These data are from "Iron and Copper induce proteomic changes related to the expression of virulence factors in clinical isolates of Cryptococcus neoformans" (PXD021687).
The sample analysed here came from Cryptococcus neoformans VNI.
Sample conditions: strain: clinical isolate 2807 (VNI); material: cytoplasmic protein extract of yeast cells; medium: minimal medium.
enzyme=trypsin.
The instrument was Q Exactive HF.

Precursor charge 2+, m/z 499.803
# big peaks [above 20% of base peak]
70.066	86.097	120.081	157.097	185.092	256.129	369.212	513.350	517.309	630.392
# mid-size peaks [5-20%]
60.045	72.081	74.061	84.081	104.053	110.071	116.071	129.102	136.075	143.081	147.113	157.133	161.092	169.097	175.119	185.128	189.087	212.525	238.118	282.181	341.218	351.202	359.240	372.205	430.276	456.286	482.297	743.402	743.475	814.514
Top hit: SPALLSAALR
Assignment confidence: almost certain
Could also be: none
Modified residues: none | Matched intensity: 74% | Backbone bonds with an ion: 8 of 9 | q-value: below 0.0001 | Taxon: Cryptococcus neoformans | Residues the ladder does not order: A8-L9
Identified fragments: L/I immonium = 86.097 | b3 = 256.129 | y5 = 517.309 | P immonium = 70.066 | y6 = 630.392 | b2 = 185.092 | b4 = 369.212 | a2 = 157.097 | y7 = 743.475 | a4 = 341.218 | y9^2+ = 456.286 | y4 = 430.276 | y1 = 175.119 | a1 = 60.045 | internal-PA = 169.097 | y8 = 814.514 | b5 = 482.297 | internal-AL-28 = 157.133 | internal-AL = 185.128 | b3-18 = 238.118 | internal-PAL = 282.181 | internal-AA = 143.081 | b4-18 = 351.202 | y3 = 359.240